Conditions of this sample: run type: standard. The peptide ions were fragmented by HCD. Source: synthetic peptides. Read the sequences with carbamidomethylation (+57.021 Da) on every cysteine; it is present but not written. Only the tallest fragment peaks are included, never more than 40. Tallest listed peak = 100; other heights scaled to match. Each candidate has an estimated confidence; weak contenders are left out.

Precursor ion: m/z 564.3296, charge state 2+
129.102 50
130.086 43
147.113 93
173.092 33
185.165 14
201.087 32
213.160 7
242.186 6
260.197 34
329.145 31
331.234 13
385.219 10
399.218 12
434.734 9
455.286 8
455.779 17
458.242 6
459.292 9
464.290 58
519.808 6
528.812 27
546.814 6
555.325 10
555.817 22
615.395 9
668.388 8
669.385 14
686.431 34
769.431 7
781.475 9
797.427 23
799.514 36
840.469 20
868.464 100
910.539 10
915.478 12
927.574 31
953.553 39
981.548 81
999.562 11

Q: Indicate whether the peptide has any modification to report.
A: None to report.

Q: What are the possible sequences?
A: AEQLARGAALK, probability 99%

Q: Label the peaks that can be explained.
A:
* 129.102 = y1-18
* 130.086 = y1-17
* 147.113 = y1
* 173.092 = a2
* 201.087 = b2
* 242.186 = y2-18
* 260.197 = y2
* 329.145 = b3
* 331.234 = y3
* 399.218 = b8(2+)
* 434.734 = b9(2+)
* 455.779 = y9-17(2+)
* 459.292 = y5
* 464.290 = y9(2+)
* 519.808 = y10-18(2+)
* 528.812 = y10(2+)
* 555.325 = parent-18(2+)
* 555.817 = parent-17(2+)
* 615.395 = y6
* 686.431 = y7
* 769.431 = a8
* 797.427 = b8
* 799.514 = y8
* 840.469 = a9
* 868.464 = b9
* 910.539 = y9-17
* 927.574 = y9
* 953.553 = a10
* 981.548 = b10